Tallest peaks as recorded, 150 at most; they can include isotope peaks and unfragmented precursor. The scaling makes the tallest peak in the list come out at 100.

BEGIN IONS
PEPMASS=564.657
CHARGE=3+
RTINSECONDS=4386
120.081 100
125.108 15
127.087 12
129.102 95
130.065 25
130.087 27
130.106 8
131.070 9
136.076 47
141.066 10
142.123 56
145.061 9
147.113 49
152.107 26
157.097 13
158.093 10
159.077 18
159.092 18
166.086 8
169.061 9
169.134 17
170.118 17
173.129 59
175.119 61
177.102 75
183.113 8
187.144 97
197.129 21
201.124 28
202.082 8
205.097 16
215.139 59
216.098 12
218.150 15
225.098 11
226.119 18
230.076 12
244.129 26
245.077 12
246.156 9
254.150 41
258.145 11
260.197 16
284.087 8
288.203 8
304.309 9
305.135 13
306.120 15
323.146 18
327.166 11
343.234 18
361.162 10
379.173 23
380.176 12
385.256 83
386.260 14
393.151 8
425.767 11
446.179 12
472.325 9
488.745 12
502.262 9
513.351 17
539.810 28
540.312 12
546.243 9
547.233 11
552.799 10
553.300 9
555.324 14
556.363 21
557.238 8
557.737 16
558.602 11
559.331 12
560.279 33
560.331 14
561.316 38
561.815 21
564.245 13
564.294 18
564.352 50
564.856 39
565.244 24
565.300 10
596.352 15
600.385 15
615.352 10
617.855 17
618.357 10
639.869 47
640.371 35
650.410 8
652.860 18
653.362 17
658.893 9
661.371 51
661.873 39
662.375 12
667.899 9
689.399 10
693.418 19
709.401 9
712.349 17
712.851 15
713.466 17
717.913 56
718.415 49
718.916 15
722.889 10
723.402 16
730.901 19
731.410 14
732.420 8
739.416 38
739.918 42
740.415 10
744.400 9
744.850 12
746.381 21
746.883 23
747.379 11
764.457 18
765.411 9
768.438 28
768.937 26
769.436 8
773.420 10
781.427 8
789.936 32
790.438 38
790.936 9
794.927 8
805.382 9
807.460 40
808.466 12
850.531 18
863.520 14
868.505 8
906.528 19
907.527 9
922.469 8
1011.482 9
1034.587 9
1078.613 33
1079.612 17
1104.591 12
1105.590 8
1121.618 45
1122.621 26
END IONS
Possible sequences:
#1 LTGVSISQVNHK(carb)PLR: likely, 80%
#2 something else: unlikely, 20%
Fragment ions: 175.119 = y1 +R, 288.203 = y2 +L, 385.256 = y3 +P, 556.363 = y4 +K(carb), 693.418 = y5 +H, 807.460 = y6 +N, 906.528 = y7 +V, 1034.587 = y8 +Q, 1121.618 = y9 +S, 561.316 = y9++, 617.855 = y10++ +I, 661.371 = y11++ +S, 739.416 = y13++ +GV, 789.936 = y14++ +T, 215.139 = b2 +LT, 158.093 = y1-NH3, 790.438 = y6-NH3, 1104.591 = y9-NH3, 552.799 = y9-NH3++, 652.860 = y11-NH3++, 730.901 = y13-NH3++, 781.427 = y14-NH3++, 197.129 = b2-H2O, 254.150 = b3-H2O, 187.144 = a2, 226.119 = GVS-H2O internal, 244.129 = GVS internal, 258.145 = TGV internal, 386.260 = y3 M+1, 553.300 = y9-NH3++ M+1, 561.815 = y9++ M+1, 618.357 = y10++ M+1, 653.362 = y11-NH3++ M+1, 661.873 = y11++ M+1, 662.375 = y11++ M+2, 739.918 = y13++ M+1, 740.415 = y13++ M+2, 808.466 = y6 M+1, 907.527 = y7 M+1, 1105.590 = y9-NH3 M+1, 1122.621 = y9 M+1

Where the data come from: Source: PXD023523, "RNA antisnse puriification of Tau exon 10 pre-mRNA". Source species: Homo sapiens. Conditions of this sample: strain: SH-SY5Y; material: cells; genotype: stably expressing Tau minigene; treatment: GAPDH mRNA probe pull-down (control); extract: RNA antisense purification after UV crosslinking. For digestion, trypsin was used. Spectra were recorded on Q Exactive HF using HCD fragmentation.